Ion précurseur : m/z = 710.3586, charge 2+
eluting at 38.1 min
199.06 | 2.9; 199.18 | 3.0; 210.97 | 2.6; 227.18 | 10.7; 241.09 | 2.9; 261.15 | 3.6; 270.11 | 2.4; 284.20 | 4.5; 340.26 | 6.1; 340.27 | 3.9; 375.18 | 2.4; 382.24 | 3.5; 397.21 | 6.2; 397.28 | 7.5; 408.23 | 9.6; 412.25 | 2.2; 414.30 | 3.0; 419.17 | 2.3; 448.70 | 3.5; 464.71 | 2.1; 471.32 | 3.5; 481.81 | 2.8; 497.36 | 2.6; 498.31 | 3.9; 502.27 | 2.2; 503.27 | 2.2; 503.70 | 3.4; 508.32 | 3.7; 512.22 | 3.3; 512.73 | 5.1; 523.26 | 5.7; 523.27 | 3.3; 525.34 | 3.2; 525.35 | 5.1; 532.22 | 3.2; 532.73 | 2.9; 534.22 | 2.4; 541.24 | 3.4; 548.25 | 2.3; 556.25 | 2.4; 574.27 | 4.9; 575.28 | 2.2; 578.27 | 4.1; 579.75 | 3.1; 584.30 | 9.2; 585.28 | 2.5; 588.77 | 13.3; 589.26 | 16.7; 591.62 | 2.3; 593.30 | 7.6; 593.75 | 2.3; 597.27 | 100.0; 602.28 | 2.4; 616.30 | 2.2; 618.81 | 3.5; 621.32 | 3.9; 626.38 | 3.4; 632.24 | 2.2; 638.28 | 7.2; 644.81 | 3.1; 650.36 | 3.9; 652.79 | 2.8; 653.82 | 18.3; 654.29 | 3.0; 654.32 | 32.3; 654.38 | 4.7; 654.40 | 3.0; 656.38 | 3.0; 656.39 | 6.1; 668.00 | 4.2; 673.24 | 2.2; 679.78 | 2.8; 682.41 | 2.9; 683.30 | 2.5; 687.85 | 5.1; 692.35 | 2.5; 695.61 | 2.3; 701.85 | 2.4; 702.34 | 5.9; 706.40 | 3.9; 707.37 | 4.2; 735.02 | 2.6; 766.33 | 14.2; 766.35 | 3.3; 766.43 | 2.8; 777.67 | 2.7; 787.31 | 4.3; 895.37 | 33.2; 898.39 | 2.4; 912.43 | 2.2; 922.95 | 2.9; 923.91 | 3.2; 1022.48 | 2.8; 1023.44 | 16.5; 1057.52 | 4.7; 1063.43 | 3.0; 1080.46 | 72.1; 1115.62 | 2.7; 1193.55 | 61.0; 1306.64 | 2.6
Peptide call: IILGQEQDS(+27.99)FGGK
Chance of being right: 90%
Mods: formylation on S9; Formula: C62H98N16O22; Precursor mass error: -1.1 ppm; Intensity explained: 60%; Bond coverage: 10 of 12; Protein: Mucosal pentraxin (MPTX, Q3T166); Location: 150-162; Precursor neutral mass: 1418.703 Da; Stretches of unproven order: G11-K13
What each peak is: {"y11 2+": 597.27, "y10": 1080.46, "y11": 1193.55, "y8": 895.37, "y12 2+": 653.82, "y11-NH3 2+ isotope": 589.26, "y9": 1023.44, "y7": 766.33, "y11-NH3 2+": 588.77, "y4": 408.23, "b4": 397.28, "y6": 638.28, "b3": 340.26, "y5": 523.26, "b6": 654.38, "ILG internal": 284.20, "b5-NH3": 508.32, "y3": 261.15, "a6": 626.38, "y9 2+": 512.22, "b5": 525.34, "y10-NH3 2+": 532.22, "y12-H2O 2+": 644.81, "y10-NH3": 1063.43, "y12": 1306.64, "precursor-NH3 2+": 701.85, "ILGQ internal": 412.25}

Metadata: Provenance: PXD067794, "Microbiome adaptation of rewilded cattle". The analysed material came from Bos taurus. Sample conditions: material: feces; setting: rewilded free-ranging herd, forest and coastal foraging; extract: microbial cell protein, in-gel tryptic digest. The enzyme used for digestion was trypsin. The peptides were measured on timsTOF Pro.